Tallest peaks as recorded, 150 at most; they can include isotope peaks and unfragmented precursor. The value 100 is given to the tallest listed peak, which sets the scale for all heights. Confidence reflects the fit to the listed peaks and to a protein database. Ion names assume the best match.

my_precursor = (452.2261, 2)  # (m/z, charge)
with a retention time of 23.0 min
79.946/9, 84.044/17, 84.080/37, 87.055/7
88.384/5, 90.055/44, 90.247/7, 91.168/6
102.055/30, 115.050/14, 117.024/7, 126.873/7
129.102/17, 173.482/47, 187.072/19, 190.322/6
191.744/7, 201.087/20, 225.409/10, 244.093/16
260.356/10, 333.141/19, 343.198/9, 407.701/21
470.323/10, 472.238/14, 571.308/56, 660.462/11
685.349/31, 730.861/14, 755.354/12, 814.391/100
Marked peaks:
814.391  b8
571.308  b5
90.055  y1
84.080  immonium K-NH3
685.349  b7
102.055  immonium E
407.701  b8²⁺
201.087  y2-H2O
333.141  y4
187.072  internal GE
84.044  immonium E-H2O
244.093  internal GGE
115.050  internal GG
472.238  b4
343.198  b3
87.055  internal GG-CO
Suggested sequence: KVDEVGGEA
Assignment confidence: 0.98
Competing matches: n/a
Modifications: none
Formula: C37H62N10O16
Calculated mass: 902.4345 Da
Explained intensity: 71%
Bond coverage: 5 of 8

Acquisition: The origin of the sample is Homo sapiens. Sample details: run type: fraction series; strain: SK-N-MC expressing HLA-A*02:01; material: cells; health: Ewing sarcoma; treatment: untreated; extract: HLA class I peptides (bb7.2 immunoprecipitation); fraction: 6. A protease was not used on the sample before the peptides were measured. Instrument of acquisition: Orbitrap Fusion.